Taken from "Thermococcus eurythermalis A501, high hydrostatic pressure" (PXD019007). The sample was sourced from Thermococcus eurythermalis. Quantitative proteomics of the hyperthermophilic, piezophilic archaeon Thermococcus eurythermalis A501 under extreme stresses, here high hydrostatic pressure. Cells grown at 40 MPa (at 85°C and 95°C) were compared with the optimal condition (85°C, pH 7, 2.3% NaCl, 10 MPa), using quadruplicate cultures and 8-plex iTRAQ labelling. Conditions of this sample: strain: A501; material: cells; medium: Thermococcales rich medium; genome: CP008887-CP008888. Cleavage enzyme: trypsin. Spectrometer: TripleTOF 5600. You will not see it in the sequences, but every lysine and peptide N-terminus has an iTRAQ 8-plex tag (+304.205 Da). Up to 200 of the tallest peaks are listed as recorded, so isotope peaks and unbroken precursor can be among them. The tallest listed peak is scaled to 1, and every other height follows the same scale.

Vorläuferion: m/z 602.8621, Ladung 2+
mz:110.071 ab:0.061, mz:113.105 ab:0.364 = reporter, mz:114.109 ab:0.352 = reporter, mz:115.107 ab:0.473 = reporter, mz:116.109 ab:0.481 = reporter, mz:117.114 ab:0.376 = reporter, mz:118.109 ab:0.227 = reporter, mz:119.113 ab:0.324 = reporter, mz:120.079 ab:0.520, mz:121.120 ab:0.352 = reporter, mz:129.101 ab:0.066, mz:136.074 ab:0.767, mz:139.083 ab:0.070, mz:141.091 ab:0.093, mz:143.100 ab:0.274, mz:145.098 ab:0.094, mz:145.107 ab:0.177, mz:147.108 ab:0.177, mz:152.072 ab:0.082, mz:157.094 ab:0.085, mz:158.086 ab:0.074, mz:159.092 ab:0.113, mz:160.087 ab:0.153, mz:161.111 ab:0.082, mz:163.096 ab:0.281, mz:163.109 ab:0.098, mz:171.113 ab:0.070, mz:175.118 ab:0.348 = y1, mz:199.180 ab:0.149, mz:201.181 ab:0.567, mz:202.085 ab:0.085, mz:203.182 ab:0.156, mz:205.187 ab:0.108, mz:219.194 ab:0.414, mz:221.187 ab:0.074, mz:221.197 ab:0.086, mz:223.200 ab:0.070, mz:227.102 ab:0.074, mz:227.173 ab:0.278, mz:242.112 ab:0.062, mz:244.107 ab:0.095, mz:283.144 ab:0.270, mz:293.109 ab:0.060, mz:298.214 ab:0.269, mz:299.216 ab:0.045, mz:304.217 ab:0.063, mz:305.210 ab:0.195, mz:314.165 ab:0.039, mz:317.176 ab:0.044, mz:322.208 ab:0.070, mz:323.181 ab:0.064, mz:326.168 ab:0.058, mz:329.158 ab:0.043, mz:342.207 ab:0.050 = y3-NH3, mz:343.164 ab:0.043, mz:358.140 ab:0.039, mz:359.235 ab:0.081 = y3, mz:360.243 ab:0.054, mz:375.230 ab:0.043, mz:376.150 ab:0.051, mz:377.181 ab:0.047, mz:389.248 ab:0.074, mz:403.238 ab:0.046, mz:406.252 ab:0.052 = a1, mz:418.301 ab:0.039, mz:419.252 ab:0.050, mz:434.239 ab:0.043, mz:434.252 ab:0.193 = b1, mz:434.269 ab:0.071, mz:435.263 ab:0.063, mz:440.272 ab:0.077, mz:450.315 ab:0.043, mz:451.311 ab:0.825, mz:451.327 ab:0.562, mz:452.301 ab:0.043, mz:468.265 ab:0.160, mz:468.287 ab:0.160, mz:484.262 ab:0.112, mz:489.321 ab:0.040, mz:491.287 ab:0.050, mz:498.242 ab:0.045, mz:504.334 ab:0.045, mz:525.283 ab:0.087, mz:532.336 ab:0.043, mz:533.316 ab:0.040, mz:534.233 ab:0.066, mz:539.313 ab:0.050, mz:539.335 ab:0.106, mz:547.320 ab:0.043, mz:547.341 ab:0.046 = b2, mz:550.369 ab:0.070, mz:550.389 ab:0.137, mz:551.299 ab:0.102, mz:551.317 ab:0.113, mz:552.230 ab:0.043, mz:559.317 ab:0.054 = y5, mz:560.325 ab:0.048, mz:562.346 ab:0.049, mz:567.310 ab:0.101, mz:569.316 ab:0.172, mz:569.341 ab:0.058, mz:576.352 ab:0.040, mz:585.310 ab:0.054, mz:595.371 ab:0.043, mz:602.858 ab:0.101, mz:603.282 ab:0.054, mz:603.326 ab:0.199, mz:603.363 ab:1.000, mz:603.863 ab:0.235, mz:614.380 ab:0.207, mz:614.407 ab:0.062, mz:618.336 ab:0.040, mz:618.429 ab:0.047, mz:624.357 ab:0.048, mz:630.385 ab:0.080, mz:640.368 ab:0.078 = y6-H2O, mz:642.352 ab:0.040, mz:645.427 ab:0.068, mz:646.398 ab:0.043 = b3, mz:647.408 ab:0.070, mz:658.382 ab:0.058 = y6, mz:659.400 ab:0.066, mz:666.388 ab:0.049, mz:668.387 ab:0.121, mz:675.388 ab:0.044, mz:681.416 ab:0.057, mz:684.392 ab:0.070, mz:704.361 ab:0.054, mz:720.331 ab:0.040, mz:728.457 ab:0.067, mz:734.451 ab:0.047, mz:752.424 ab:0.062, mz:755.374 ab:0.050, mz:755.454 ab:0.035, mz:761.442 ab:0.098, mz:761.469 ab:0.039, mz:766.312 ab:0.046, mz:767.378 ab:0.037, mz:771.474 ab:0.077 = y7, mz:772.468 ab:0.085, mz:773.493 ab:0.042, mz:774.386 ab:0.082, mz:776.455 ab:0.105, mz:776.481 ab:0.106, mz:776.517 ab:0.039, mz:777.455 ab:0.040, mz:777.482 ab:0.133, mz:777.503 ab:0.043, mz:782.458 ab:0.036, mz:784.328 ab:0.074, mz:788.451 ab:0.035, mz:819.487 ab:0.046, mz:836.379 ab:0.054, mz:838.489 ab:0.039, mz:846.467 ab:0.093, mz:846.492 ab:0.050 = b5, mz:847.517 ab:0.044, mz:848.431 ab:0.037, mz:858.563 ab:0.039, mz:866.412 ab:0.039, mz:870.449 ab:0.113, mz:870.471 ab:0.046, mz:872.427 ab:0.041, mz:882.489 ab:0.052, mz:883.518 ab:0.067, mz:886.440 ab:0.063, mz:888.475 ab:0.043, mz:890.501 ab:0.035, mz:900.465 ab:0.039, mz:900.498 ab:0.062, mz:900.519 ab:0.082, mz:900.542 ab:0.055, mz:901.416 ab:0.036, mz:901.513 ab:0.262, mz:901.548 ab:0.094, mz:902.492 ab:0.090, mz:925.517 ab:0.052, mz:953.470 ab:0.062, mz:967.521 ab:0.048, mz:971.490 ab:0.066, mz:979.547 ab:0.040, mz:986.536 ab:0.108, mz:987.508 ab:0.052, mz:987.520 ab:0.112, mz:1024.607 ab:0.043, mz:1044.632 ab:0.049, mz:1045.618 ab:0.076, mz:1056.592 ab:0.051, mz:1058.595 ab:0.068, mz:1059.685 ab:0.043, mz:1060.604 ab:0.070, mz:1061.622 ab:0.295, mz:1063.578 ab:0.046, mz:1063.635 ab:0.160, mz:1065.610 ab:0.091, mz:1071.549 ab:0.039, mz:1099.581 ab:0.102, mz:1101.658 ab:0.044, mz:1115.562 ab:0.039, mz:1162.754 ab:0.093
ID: EIVAEIAR
Match probability: 60%
Other contenders: EAVLELAR, 20%
Another sequence also explains some of the peaks.